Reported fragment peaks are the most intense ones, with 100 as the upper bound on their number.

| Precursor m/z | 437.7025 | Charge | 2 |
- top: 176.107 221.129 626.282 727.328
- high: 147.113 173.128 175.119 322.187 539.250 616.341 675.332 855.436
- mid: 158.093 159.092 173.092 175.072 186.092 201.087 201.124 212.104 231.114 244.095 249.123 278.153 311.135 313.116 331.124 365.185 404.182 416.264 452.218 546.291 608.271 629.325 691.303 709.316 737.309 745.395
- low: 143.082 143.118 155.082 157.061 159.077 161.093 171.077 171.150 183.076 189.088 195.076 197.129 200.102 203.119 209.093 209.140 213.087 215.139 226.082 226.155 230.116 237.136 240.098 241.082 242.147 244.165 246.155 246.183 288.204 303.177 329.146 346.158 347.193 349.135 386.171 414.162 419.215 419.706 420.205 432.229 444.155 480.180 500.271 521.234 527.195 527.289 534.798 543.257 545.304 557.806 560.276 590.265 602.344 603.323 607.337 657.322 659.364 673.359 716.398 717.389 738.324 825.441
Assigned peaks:
- 147.113: y1
- 278.153: y2
- 365.185: y3
- 452.218: y4
- 539.250: y5
- 626.282: y6
- 727.328: y7
- 249.123: b2
- 521.234: y5-18
- 608.271: y6-18
- 709.316: y7-18
- 231.114: b2-18
- 221.129: a2
- 157.061: SS-18 internal
- 161.093: TS-28 internal
- 171.077: TS-18 internal
- 175.072: SS internal
- 189.088: TS internal
- 349.135: SSSS internal
Best match: FTSSSSMK [99%]
Precursor error: +0.3 ppm
Observed mass: 873.390 Da
Specificity: one end was not made by the enzyme

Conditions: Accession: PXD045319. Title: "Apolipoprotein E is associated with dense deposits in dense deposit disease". Material from Homo sapiens was analysed. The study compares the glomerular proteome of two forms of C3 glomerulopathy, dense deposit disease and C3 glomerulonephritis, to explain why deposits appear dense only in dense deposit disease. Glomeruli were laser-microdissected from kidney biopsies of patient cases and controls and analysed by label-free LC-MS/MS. FFPE kidney sections; glomeruli laser-microdissected, heat-extracted in Tris/zwittergent, reduced (TCEP), alkylated, trypsin/LysC digested; nanoLC C18 80-min gradient, DDA on Orbitrap Exploris 480 or Q Exactive HF. Peptides were produced with trypsin as the protease.